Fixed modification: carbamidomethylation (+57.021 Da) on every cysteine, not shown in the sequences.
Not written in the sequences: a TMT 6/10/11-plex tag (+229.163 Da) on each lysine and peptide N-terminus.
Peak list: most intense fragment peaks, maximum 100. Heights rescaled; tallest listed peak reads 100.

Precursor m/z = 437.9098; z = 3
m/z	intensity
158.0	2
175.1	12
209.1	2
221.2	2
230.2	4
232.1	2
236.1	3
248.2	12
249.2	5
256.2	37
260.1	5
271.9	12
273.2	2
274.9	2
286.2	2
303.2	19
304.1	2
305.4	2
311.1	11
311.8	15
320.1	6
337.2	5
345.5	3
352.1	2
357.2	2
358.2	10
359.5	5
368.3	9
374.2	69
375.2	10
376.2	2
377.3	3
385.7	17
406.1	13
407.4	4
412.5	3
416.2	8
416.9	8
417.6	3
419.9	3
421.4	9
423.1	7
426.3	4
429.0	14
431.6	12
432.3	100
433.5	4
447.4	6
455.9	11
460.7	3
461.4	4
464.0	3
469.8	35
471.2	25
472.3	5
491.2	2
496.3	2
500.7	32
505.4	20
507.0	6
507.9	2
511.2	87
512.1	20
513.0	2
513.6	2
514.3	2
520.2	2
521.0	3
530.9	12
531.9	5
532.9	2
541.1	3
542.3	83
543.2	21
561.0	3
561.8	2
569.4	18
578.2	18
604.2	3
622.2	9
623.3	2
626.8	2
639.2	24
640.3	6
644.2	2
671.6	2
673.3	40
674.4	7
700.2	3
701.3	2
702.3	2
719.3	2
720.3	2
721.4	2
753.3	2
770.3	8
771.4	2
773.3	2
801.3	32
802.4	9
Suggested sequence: QLAMQHAQR (very strong)
Formula: C52[13C]4H95N18[15N]O15S
Theoretical neutral mass: 1310.7080 Da
Intensity explained: 59%
Bonds covered: 8 of 8
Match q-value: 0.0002
From protein: Uncharacterized protein (PAPYR_10568, A0ABQ8U9W2)
Location: 436-444
Measured neutral mass: 1310.708 Da
Peak identities: 511.2 [y4], 542.3 [b3], 374.2 [y3], 673.3 [b4], 256.2 [y4++], 469.8 [b6++], 801.3 [b5], 471.2 [b2], 639.2 [y5], 543.2 [b3 isotope], 512.1 [y4 isotope], 505.4 [b7++], 303.2 [y2], 569.4 [b8++], 385.7 [y6++], 175.1 [y1], 358.2 [b1], 375.2 [y3 isotope], 802.4 [b5 isotope], 622.2 [y5-NH3], 421.4 [y7++], 770.3 [y6], 674.4 [b4 isotope], 640.3 [y5 isotope], 320.1 [y5++], 472.3 [b2 isotope], 623.3 [y5-NH3 isotope], 514.3 [a3], 771.4 [y6 isotope]

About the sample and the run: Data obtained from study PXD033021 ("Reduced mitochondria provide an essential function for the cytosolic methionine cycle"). Taxonomy: Paratrimastix pyriformis. Conditions of this sample: material: cells; tmt channels: differential centrifugation subcellular fractions (LOPIT). Digest: trypsin. Data were collected with CID fragmentation on Orbitrap Fusion. The fragment scans are low resolution (about ±0.5 m/z).